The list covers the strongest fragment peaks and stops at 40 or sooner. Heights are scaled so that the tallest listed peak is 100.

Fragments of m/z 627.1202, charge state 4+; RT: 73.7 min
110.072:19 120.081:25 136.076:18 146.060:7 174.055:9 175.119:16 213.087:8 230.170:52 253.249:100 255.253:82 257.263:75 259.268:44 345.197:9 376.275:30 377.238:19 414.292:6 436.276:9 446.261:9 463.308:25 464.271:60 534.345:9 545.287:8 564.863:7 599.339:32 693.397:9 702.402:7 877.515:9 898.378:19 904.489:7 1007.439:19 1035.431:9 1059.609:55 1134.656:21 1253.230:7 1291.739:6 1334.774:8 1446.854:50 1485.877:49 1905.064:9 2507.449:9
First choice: [+229.1629]-DLK[+229.1629]EDPK[+229.1629]DEFLSLLR
Probability correct: 90%
Modifications: a TMT 6/10/11-plex tag on the N-terminus, a TMT 6/10/11-plex tag on K3 and a TMT 6/10/11-plex tag on K7
Elemental formula: C105[13C]12H192N23[15N]3O33
Calculated mass: 2504.4459 Da
Protein's organism: Pisum sativum
Observed mass: 2504.452 Da
Peak annotations:
120.081  immonium F
175.119  y1
230.170  cleaved tag
345.197  b1
702.402  b12+++
877.515  y7
1059.609  b5
1253.230  prec++
1446.854  y10
1905.064  b10

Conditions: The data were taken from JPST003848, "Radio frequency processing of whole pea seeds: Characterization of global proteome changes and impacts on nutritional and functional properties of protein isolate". The sample was taken from Lathyrus oleraceus subsp. oleraceus. Protein cleavage by trypsin. Instrument for these spectra: Q Exactive.